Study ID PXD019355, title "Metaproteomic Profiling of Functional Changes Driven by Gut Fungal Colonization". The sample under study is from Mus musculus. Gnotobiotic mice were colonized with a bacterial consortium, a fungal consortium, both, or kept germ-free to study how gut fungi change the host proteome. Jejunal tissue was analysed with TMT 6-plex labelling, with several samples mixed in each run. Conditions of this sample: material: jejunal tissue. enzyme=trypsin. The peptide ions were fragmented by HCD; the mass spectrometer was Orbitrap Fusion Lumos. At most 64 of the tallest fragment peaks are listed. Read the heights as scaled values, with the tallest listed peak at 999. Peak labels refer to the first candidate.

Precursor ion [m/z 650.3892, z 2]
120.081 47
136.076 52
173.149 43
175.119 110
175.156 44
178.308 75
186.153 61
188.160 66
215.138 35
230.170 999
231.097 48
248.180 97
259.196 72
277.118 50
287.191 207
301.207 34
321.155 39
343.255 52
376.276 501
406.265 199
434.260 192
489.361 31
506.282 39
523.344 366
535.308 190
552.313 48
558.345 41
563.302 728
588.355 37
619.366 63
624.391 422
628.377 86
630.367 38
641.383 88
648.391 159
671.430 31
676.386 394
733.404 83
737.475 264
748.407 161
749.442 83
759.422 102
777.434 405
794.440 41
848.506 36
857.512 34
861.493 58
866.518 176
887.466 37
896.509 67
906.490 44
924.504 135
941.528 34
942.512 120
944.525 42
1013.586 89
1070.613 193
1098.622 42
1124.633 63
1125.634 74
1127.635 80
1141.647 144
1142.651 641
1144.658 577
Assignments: 376.276 = y1; 523.344 = y2; 624.391 = y3; 737.475 = y4; 866.518 = y5; 1013.586 = y6; 287.191 = b1; 434.260 = b2; 563.302 = b3; 676.386 = b4; 777.434 = b5; 924.504 = b6; 848.506 = y5-H2O; 759.422 = b5-H2O; 906.490 = b6-H2O; 259.196 = a1; 406.265 = a2; 535.308 = a3; 648.391 = a4; 749.442 = a5; 896.509 = a6; 641.383 = precursor-H2O++; 215.138 = int. LT; 277.118 = int. FE; 120.081 = immonium F; 230.170 = intact tag
Peptide call: [TMT6plex]-GFELTFK[TMT6plex] (very strong, 99%)
Formula: C57[13C]8H100N10[15N]2O15; Precursor error: -0.1 ppm; Cleavages seen: 6 of 6; From protein: Dolichyl-diphosphooligosaccharide--protein glycosyltransferase 48 kDa subunit (Ddost, O54734); Location: 56-62; Species: Mus musculus; Measured neutral mass: 1298.764 Da; Order taken from the database: none